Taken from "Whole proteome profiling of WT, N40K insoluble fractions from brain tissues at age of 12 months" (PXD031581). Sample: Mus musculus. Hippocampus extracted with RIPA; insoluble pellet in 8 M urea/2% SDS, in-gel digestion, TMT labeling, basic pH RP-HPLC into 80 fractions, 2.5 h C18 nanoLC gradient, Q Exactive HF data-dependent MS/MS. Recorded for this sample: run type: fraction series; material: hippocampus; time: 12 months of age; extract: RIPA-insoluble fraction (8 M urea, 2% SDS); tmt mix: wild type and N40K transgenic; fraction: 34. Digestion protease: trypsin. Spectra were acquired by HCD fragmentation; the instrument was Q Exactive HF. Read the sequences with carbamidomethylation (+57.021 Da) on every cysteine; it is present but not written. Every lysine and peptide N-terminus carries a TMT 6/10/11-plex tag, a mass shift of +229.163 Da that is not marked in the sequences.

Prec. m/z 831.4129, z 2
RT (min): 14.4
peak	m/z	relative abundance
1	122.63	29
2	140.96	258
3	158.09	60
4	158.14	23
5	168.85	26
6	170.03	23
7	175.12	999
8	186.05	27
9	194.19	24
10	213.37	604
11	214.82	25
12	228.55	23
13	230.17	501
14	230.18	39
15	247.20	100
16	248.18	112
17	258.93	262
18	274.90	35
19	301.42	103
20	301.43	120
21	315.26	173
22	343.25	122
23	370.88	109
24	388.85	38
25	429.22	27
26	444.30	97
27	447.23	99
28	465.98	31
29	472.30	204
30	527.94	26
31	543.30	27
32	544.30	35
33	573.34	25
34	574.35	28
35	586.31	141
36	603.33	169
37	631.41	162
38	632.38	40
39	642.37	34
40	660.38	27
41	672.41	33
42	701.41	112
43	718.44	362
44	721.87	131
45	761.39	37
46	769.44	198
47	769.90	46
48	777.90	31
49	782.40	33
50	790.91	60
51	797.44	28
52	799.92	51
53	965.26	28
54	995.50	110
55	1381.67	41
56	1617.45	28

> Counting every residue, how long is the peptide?
Length: 12 residues.

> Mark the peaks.
- y1 +R, 175.12
- y5, 603.33
- b1 +I, 343.25
- b2 +E, 472.30
- b3 +T, 573.34
- b4 +S, 660.38
- b5 +H, 797.44
- y1-NH3, 158.09
- y5-NH3, 586.31
- b4-H2O, 642.37
- b7-CH4SO, 995.50
- a1, 315.26
- a2, 444.30
- a4, 632.38
- a5, 769.44
- GTNR internal, 429.22
- tag ion, 230.17

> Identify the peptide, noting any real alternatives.
- IETSHM[Oxidation]DGTNRR (confidence 0.99)

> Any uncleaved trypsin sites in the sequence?
Yes; the enzyme missed 1, after R11.

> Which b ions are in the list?
b1, b2, b3, b4 and b5.

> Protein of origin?
Nidogen-1 (Nid1, P10493), residues 1088 to 1099.

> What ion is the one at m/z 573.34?
The signal at m/z 573.34 is annotated b3: the first 3 residues (IET), charge 1+.